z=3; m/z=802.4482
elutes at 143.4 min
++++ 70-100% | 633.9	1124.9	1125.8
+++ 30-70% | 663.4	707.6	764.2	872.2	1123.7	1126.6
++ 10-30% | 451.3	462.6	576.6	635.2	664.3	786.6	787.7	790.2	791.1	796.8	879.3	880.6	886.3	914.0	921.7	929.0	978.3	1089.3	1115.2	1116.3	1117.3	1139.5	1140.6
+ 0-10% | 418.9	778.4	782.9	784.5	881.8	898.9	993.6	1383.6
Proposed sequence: (tmtpro)-K(tmtpro)VSVEDFLTDLNNFR 0.99
Mods: a TMTpro tag on the N-terminus and a TMTpro tag on K1; Formula: C96[13C]14H175N23[15N]4O32; Error: -0.8 ppm; Bonds covered: 11 of 14; Species: Homo sapiens; Precursor neutral mass: 2404.323 Da; Order not shown by the fragments: K1-V2, N12-F14
Fragment annotation: b2^2+ 418.9, b3^2+ 462.6, b5^2+ 576.6, b6^2+ 633.9, y5 663.4, y5 13C 664.3, b7^2+ 707.6, b8^2+ 764.2, y6 778.4, b10^2+ 872.2, y7 879.3, b11^2+ 929.0, b14^2+ 1116.3, a5 1123.7, y9 1139.5, y9 13C 1140.6, y11 1383.6

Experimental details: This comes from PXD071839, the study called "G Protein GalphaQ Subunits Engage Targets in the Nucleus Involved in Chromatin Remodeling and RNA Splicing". The sample was sourced from Homo sapiens. Sample details: strain: HEK293A; material: cells; extract: streptavidin pulldown of biotinylated proteins; multiplexed conditions: Galphaq(Q209L)-TurboID, Galphaq(wild type)-TurboID, TurboID-CaaX control. Digest: trypsin. The mass spectrometer used was Orbitrap Fusion, with CID as the fragmentation method. Fragment tolerance: 0.5 m/z.